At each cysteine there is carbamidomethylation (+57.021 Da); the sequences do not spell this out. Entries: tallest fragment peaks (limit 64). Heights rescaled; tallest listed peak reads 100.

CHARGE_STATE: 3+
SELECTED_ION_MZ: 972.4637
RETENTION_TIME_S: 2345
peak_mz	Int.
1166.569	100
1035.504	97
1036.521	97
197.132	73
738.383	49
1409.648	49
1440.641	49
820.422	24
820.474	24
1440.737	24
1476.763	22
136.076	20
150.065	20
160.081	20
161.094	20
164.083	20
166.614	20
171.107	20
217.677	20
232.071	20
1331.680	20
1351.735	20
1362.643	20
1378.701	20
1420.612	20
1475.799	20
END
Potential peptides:
1. ELLSQYGFDGDNTPVIMGSALCALESK | 60%
Precursor neutral mass: 2914.369 Da
Peak identities:
- 820.42: y7
- 1035.50: y10
- 1166.57: y11
- 1378.70: y13
- 738.38: y14(2+)
- 1440.64: b13
- 136.08: immonium Y

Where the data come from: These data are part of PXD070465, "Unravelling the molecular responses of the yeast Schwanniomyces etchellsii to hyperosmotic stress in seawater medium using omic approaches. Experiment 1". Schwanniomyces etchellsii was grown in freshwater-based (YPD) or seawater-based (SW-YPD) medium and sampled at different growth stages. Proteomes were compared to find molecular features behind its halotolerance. Recorded for this sample: organism: Schwanniomyces etchellsii; strain: CECT 11406; material: yeast cells. Digestion of the proteins employed trypsin. The data come from TripleTOF 6600+.